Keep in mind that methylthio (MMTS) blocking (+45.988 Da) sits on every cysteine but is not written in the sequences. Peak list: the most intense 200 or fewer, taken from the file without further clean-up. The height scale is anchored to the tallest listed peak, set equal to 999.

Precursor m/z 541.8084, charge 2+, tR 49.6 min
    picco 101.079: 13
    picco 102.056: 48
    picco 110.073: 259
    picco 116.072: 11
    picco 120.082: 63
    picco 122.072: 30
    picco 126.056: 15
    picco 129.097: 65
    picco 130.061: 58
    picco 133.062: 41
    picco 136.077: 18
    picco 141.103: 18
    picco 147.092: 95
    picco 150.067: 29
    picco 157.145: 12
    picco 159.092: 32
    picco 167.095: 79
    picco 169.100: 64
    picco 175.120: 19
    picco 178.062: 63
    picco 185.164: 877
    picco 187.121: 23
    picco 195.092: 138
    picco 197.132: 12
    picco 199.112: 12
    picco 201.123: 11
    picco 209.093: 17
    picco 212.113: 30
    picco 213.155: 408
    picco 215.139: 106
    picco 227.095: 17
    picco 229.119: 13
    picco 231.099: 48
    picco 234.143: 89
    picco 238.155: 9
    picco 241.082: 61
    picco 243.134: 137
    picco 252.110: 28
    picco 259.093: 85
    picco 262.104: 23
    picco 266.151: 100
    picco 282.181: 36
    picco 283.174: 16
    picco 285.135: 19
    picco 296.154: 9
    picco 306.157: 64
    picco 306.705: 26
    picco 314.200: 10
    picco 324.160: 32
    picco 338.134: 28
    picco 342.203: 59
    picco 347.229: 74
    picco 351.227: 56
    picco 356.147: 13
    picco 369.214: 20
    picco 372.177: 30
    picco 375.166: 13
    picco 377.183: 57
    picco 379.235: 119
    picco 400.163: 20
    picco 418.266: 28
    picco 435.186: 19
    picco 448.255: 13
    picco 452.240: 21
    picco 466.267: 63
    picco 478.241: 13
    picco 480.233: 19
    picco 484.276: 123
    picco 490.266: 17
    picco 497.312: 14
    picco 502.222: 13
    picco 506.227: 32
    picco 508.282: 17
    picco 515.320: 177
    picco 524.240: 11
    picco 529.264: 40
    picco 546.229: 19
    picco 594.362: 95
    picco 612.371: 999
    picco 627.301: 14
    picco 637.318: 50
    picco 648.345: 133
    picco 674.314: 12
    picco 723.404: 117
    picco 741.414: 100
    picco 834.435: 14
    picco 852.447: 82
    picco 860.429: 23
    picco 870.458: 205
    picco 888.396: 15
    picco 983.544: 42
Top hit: VLEEPPALSK (secure, 99%)
Elemental formula: C49H83N11O16
Cleavages seen: 8 of 9
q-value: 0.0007
Measured neutral mass: 1081.602 Da
Fragment ions: 102.056 = E immonium | 185.164 = a2 | 201.123 = int(LS) | 215.139 = int(LE-CO) | 231.099 = int(EE-CO) | 234.143 = y2 | 241.082 = int(EE-H2O) | 243.134 = int(LE) | 259.093 = int(EE) | 266.151 = int(PPA) | 282.181 = int(PAL) | 338.134 = int(EEP-H2O) | 342.203 = b3 | 347.229 = y3 | 356.147 = int(EEP) | 369.214 = int(PALS) | 372.177 = int(LEE) | 379.235 = int(PPAL) | 418.266 = y4 | 466.267 = int(PPALS) | 497.312 = y5-H2O | 515.320 = y5 | 594.362 = y6-H2O | 612.371 = y6 | 723.404 = y7-H2O | 741.414 = y7 | 852.447 = y8-H2O | 870.458 = y8 | 983.544 = y9

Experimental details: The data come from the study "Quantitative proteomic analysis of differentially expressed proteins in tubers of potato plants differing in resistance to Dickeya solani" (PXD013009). The biological source of the sample is Solanum tuberosum. The sample: material: tuber tissue. The peptides come from proteins digested with trypsin. Source instrument: Q Exactive.